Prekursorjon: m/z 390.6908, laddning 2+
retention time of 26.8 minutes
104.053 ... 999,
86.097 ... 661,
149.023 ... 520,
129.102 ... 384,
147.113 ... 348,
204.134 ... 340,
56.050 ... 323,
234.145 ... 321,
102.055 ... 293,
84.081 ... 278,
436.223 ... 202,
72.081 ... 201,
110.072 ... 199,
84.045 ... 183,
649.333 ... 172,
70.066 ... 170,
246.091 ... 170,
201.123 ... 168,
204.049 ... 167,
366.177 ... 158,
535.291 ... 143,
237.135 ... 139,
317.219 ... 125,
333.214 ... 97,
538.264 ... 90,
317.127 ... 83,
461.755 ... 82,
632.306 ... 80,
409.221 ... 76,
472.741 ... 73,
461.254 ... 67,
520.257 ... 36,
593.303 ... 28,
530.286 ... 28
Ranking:
1. MNVCVSK (99%)
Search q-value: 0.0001
Source protein: Heterogeneous nuclear ribonucleoprotein L (Hnrnpl, Q8R081)
Protein positions: 446-452
Organism: Mus musculus
Measured neutral mass: 779.367 Da
Explained peaks:
immonium V 72.081
immonium K-NH3 84.081
immonium M 104.053
y(1)-H2O 129.102
y(1) 147.113
y(2) 234.145
b(2) 246.091
int(NVC) 317.127
y(3) 333.214
y(4) 436.223
y(5) 535.291
y(6)-NH3 632.306
y(6) 649.333

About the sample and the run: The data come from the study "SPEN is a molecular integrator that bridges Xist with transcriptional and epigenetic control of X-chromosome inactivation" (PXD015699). Sample origin: Mus musculus. Experimental condition: material: nuclear extract; extract: GFP-trap immunoprecipitate. The protease used was trypsin. Instrument and fragmentation method: Q Exactive HF-X, HCD.